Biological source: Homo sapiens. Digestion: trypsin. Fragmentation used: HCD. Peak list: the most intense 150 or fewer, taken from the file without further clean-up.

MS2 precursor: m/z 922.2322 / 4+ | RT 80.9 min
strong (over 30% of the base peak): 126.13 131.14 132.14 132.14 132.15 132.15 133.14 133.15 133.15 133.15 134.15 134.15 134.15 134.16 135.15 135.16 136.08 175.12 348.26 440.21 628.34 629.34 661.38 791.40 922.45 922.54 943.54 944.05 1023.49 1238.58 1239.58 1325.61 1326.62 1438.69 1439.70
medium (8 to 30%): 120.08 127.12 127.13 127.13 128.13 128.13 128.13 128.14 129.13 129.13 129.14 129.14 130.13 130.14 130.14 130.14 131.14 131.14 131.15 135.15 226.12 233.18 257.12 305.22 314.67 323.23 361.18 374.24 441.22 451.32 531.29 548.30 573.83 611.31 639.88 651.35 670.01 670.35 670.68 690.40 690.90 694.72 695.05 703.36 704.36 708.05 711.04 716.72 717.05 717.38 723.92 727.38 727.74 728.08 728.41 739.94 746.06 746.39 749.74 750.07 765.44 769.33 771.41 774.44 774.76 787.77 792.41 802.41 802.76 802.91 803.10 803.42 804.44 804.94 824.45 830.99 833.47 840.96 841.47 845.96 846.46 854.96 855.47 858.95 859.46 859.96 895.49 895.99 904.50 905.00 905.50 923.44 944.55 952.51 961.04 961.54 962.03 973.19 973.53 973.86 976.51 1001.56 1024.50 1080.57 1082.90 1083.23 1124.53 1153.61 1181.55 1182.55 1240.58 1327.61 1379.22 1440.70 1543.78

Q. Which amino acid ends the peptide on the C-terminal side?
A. Lysine, i.e. K.

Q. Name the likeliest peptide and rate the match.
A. {"[TMTpro]-DQLYQQQYQWDPQLTPARPQGLFEK[TMTpro]": 0.90}

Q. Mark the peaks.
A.
451.32 → y1+
639.88 → y8++
723.92 → y10++
774.44 → y11++
830.99 → y12++
943.54 → y14++
548.30 → b2+
661.38 → b3+
824.45 → b4+
952.51 → b5+
1080.57 → b6+
765.44 → y11-H2O++
120.08 → F immonium
136.08 → Y immonium
305.22 → tag ion
126.13 → reporter ion
127.12 → reporter ion
127.13 → reporter ion
127.13 → reporter ion
128.13 → reporter ion
128.13 → reporter ion
128.13 → reporter ion
128.14 → reporter ion
129.13 → reporter ion
129.13 → reporter ion
129.14 → reporter ion
129.14 → reporter ion
130.13 → reporter ion
130.14 → reporter ion
130.14 → reporter ion
130.14 → reporter ion
131.14 → reporter ion
131.14 → reporter ion
131.14 → reporter ion
131.15 → reporter ion
132.14 → reporter ion
132.14 → reporter ion
132.15 → reporter ion
132.15 → reporter ion
133.14 → reporter ion
133.15 → reporter ion
133.15 → reporter ion
133.15 → reporter ion
134.15 → reporter ion
134.15 → reporter ion
134.15 → reporter ion
134.16 → reporter ion
135.15 → reporter ion
135.15 → reporter ion
135.16 → reporter ion
944.05 → y14++ M+1
944.55 → y14++ M+2

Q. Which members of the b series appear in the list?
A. b2, b3, b4, b5 and b6.

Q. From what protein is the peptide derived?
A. Protein FAM83H (FAM83H, Q6ZRV2), residues 451 to 475.